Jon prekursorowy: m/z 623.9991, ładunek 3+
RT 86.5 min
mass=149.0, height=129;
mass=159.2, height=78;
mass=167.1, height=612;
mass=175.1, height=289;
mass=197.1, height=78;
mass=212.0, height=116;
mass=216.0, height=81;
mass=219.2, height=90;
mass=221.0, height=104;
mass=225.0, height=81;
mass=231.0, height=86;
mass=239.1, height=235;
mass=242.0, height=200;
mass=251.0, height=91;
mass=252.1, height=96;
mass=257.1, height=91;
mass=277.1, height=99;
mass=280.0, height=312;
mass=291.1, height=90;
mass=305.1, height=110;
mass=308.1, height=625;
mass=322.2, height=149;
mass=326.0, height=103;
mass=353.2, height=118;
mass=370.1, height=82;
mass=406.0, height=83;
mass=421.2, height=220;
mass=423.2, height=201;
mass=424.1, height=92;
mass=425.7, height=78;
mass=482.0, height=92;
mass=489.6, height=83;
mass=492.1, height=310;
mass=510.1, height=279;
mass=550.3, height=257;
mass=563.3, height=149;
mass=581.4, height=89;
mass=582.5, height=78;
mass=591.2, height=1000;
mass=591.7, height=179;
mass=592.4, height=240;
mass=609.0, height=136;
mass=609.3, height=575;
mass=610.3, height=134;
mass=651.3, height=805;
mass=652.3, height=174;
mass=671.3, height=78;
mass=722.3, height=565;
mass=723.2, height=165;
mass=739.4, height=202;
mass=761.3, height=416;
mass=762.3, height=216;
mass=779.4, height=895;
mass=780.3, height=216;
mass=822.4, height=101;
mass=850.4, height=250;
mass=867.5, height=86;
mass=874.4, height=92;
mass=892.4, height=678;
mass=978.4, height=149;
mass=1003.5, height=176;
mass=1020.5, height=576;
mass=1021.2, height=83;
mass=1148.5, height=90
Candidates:
- H[Carbamidomethyl]LDSVLQQLQTEVFR	0.40
- [Carbamidomethyl]-HLDSVLQQLQTEVFR	0.30
- anything else	0.30
Too few site-determining ions to place the modification firmly.
Precursor neutral mass: 1868.975 Da
Fragment matches under the best match: 167.1 -> a1, 175.1 -> y1, 212.0 -> b3 2+, 280.0 -> a2, 305.1 -> y2-NH3 or b5 2+, 308.1 -> b2, 322.2 -> y2, 421.2 -> y3, 423.2 -> b3, 425.7 -> b7 2+, 492.1 -> b4-H2O, 510.1 -> b4, 550.3 -> y4, 591.2 -> b5-H2O, 609.3 -> b5, 651.3 -> y5, 652.3 -> y5 isotope, 722.3 -> b6, 723.2 -> b6 isotope, 761.3 -> y6-H2O, 779.4 -> y6, 780.3 -> y6 isotope, 850.4 -> b7, 874.4 -> y7-H2O, 892.4 -> y7, 978.4 -> b8, 1003.5 -> y8-NH3, 1020.5 -> y8, 1148.5 -> y9

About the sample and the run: Digested with trypsin. These are HCD spectra. Fragment tolerance: 0.5 m/z.